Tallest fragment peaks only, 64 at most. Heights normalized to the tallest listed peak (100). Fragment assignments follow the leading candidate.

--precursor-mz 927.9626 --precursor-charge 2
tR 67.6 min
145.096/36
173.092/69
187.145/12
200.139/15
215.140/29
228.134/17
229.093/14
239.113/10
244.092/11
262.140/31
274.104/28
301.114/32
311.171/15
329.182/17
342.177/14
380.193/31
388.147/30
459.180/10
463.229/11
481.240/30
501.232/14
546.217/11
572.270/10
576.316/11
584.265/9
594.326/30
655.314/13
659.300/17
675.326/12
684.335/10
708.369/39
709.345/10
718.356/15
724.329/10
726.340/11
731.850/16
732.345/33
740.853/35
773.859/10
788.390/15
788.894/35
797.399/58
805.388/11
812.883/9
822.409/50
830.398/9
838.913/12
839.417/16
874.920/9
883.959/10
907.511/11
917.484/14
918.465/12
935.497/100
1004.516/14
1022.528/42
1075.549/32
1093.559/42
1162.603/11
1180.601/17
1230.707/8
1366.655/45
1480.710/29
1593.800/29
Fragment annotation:
262.14 y3 +TAA
675.33 y7
380.19 b3 +LEH
481.24 b4 +T
594.33 b5 +I
708.37 b6 +N
822.41 b7 +N
935.50 b8 +L
1022.53 b9 +S
1093.56 b10 +A
1180.60 b11 +S
1366.66 b13 +GE
1480.71 b14 +N
740.85 b14++
1593.80 b15 +L
797.40 b15++
463.23 b4-H2O
576.32 b5-H2O
805.39 b7-NH3
917.48 b8-H2O
918.47 b8-NH3
1004.52 b9-H2O
1075.55 b10-H2O
1162.60 b11-H2O
731.85 b14-H2O++
732.35 b14-NH3++
788.39 b15-H2O++
788.89 b15-NH3++
838.91 b16-H2O++
839.42 b16-NH3++
874.92 b17-NH3++
215.14 a2
145.10 internal TA-CO
173.09 internal TA
200.14 internal IN-CO
228.13 internal IN
229.09 internal NN
239.11 internal HT
244.09 internal EN
274.10 internal SGE
301.11 internal GEN
311.17 internal TIN-H2O
329.18 internal TIN
342.18 internal INN
388.15 internal SGEN
ID: LEHTINNLSASGENLTAA
How sure: near certain
Calculated mass: 1853.9119 Da
Precursor mass error: -0.7 ppm
Matched intensity: 85%
Backbone bonds with an ion: 12 of 17
Cleavage: one end was not made by the enzyme
Order not fixed by the main ion series: L1-H3, G12-E13, T16-A18

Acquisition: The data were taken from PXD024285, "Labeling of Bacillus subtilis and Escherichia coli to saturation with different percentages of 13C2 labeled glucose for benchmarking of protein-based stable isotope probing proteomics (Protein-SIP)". Species in the dataset: Escherichia coli and Bacillus subtilis subsp. subtilis 6051-HGW. Cell pellets lysed in SDS/DTT buffer at 95 °C, FASP tryptic digestion; 400-800 ng peptides on C18 precolumn and 50 cm PepMap C18 column, 140 min gradient, Q Exactive Plus, MS1 resolution 70,000, data-dependent MS/MS. Experimental condition: strain: ATCC 6051; material: cells; medium: Bacillus minimal medium with glucose; treatment: glucose-2-13C labeling; dose: 0% 13C2 glucose (natural abundance). Proteins were proteolysed with trypsin. Note that the data were acquired on Q Exactive Plus with HCD fragmentation.